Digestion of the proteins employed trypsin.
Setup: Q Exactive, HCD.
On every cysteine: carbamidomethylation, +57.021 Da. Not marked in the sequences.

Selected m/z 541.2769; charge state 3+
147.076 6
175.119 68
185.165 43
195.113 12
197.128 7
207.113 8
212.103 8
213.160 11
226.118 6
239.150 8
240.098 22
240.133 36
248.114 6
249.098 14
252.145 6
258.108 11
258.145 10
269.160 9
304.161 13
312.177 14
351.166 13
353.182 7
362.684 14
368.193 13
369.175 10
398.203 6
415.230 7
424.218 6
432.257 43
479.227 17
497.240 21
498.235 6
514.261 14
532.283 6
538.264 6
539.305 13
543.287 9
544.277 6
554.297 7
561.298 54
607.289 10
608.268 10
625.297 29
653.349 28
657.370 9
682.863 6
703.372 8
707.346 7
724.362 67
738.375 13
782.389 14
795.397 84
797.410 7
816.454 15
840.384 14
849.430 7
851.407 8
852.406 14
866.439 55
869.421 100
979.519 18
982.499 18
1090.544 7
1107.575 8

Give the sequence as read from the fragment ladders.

With m/z 541.2769 and charge 3+, the precursor has a neutral mass of 1620.809 Da.

Start at 19.018 (water plus a proton) and follow the y series from the C-terminus:
y1 175.119: +156.101 = R
y2 304.161: +129.042 = E
y3 432.257: +128.096 = K
y4 561.298: +129.041 = E
y5 724.362: +163.064 = Y
y6 795.397: +71.035 = A
y7 866.439: +71.042 = A
y8 979.519: +113.080 = L/I
y9 1107.575: +128.056 = Q
From the last y ion to the intact peptide (MH+): 514.24 = residues not identified by this step

Result: [514.24 Da]QLAAYEKER, incomplete where a mass is shown. L is written for L/I.

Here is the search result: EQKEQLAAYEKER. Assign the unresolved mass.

The gap of 514.24 is EQKE, calculated 514.239.
Its calculated mass is 1620.811 Da, and the precursor gives 1620.809.

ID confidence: firm, 99%
Fragment assignments:
mz,ion
175.12,y1
240.10,b2-H2O
240.13,int(KE-H2O)
258.11,b2
258.15,int(KE)
304.16,y2
362.68,y5 2+
368.19,b3-H2O
369.18,b3-NH3
398.20,y6 2+
415.23,y3-NH3
432.26,y3
497.24,b4-H2O
514.26,int(QKEQ)
543.29,y4-H2O
544.28,y4-NH3
554.30,y9 2+
561.30,y4
625.30,b5-H2O
682.86,y11 2+
724.36,y5
738.38,b6-H2O
795.40,y6
866.44,y7
979.52,y8
1090.54,y9-NH3
1107.58,y9